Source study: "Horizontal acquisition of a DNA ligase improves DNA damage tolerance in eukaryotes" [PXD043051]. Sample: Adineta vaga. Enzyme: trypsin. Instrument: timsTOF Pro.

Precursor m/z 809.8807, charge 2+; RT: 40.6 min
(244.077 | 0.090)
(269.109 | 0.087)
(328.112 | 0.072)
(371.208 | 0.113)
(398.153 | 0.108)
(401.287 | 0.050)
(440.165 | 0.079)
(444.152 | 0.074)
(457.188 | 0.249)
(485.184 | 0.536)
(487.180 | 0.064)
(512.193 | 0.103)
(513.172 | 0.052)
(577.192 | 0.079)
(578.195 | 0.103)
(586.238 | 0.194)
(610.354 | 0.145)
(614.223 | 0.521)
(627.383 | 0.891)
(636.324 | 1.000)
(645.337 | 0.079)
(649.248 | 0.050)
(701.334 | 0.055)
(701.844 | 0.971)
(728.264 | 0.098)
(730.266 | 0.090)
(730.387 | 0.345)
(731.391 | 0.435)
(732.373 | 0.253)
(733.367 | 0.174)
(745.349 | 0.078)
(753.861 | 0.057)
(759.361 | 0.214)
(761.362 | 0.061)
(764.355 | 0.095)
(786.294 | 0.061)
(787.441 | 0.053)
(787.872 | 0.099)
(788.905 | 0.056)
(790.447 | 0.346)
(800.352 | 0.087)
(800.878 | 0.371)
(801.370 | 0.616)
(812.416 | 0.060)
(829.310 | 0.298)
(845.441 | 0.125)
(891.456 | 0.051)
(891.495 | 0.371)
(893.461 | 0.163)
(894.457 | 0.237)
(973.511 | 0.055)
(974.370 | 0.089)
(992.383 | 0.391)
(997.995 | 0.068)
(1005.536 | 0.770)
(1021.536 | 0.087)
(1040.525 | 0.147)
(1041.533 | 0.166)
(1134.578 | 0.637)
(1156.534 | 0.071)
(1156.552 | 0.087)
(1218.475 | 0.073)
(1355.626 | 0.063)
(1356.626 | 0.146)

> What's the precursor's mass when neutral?
Multiplying (m/z − 1.00728) by 2 gives a neutral mass of 1617.747 Da.

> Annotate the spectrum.
m/z 269.109: internal MH
m/z 401.287: y3
m/z 457.188: a4
m/z 485.184: b4
m/z 512.193: internal MHEN
m/z 610.354: y5-NH3
m/z 614.223: b5
m/z 627.383: y5
m/z 636.324: y10^2+
m/z 701.844: y11^2+
m/z 728.264: b6
m/z 790.447: y6
m/z 800.878: precursor-H2O^2+
m/z 801.370: precursor-NH3^2+
m/z 829.310: b7
m/z 891.495: y7
m/z 974.370: b8-H2O
m/z 992.383: b8
m/z 1005.536: y8
m/z 1134.578: y9
m/z 1218.475: b10

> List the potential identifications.
- SEMHENTYPEILR: 99%